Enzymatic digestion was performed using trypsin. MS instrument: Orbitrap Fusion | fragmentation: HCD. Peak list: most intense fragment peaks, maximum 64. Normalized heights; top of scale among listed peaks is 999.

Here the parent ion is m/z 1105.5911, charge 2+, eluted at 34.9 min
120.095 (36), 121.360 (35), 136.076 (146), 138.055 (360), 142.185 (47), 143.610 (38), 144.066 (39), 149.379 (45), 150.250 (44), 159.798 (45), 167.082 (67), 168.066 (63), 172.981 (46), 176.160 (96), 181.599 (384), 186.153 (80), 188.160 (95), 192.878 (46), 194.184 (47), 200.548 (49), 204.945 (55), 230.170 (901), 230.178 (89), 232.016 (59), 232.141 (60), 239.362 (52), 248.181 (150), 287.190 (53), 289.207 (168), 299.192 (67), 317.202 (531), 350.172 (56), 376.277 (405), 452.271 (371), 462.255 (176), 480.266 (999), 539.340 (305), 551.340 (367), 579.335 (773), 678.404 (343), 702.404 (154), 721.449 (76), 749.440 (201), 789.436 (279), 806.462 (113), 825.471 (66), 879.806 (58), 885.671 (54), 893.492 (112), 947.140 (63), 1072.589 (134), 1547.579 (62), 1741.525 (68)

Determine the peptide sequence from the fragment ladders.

The precursor at m/z 1105.5911, charge 2+, has a neutral mass of 2209.168 Da.

For the y series, read from the C-terminus and start from water plus a proton (19.018):
y1 376.277: +357.259 = K(+229.16)
y2 539.340: +163.063 = Y
y3 702.404: +163.064 = Y
y4 789.436: +87.032 = S
y 1072.589: +283.153 = unidentified residues
Spacing between the final y ion and MH+: 1137.59 = unidentified residues

b ladder, starting at 1.007 for a proton, read from the N-terminus:
b1 317.202: +316.195 = S with the terminal +229.16
b2 480.266: +163.064 = Y
b3 579.335: +99.069 = V
b4 678.404: +99.069 = V
b5 749.440: +71.036 = A
b6 806.462: +57.022 = G
b7 893.492: +87.030 = S

Given the precursor mass, the b ion at 893.492 and the y ion at 1072.589 break bonds that are 245.10 apart: a gap that could be M + N

These singly charged ions give only part of the sequence: (tmt)-SYVVAGS(245.10 Da)(283.153 Da)SYYK(tmt).

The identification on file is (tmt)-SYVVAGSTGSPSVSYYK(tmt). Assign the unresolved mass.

245.10 = TGS (calculated 245.101)
283.153 = PSV (calculated 283.153)
Peptide mass: 2209.167 Da (calculated).

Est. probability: 0.99
Assignments: y1+ (376.277) | y2+ (539.340) | y3+ (702.404) | y4+ (789.436) | y7+ (1072.589) | b1+ (317.202) | b2+ (480.266) | b3+ (579.335) | b4+ (678.404) | b5+ (749.440) | b6+ (806.462) | b7+ (893.492) | b2-H2O+ (462.255) | a1+ (289.207) | a2+ (452.271) | a3+ (551.340) | a5+ (721.449) | int. VSY (350.172) | imm Y (136.076) | intact tag (230.170)